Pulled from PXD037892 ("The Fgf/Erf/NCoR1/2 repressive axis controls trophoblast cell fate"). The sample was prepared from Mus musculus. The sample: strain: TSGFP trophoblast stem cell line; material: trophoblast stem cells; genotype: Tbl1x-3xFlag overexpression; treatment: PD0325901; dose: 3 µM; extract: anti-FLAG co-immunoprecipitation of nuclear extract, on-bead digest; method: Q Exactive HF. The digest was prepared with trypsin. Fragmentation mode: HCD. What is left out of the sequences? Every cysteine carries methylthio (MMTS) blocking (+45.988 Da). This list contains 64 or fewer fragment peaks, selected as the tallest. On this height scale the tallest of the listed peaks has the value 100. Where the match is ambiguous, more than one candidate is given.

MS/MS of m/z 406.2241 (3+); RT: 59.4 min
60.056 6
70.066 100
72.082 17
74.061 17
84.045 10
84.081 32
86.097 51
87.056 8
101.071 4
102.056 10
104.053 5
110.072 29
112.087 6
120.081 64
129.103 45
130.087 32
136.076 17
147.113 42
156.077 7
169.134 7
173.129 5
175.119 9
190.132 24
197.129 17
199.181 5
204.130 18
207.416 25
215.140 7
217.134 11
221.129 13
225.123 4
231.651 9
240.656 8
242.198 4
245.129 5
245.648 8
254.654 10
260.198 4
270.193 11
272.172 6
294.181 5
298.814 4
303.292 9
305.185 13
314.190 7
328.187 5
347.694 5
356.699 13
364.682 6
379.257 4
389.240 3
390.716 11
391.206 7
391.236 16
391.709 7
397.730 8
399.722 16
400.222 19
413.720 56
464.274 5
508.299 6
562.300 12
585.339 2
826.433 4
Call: RLHTFGNPFK
ID confidence: high, 99%
PTMs: none; Elemental formula: C57H85N17O13; Calculated monoisotopic mass: 1215.6513 Da; Mass error: -0.7 ppm; Cleavages seen: 8 of 9; Neutral mass: 1215.650 Da
Peak annotations: 70.066 immonium P, 120.081 immonium F, 413.720 b7²⁺, 86.097 immonium L/I, 129.103 y1-H2O, 147.113 y1, 130.087 y1-NH3, 84.081 immonium K-NH3, 110.072 immonium H, 400.222 precursor-H2O³⁺, 204.130 b3²⁺, 74.061 y1²⁺, 391.236 y3, 356.699 b6²⁺, 562.300 y5, 217.134 internal PF-CO, 270.193 b2, 254.654 b4²⁺, 245.648 b4-H2O²⁺, 87.056 immonium N, 112.087 immonium R-NH3, 508.299 b4, 294.181 y2, 347.694 b6-H2O²⁺, 245.129 internal PF, 328.187 b5²⁺, 242.198 a2, 379.257 a3, 826.433 b7, 389.240 b3-H2O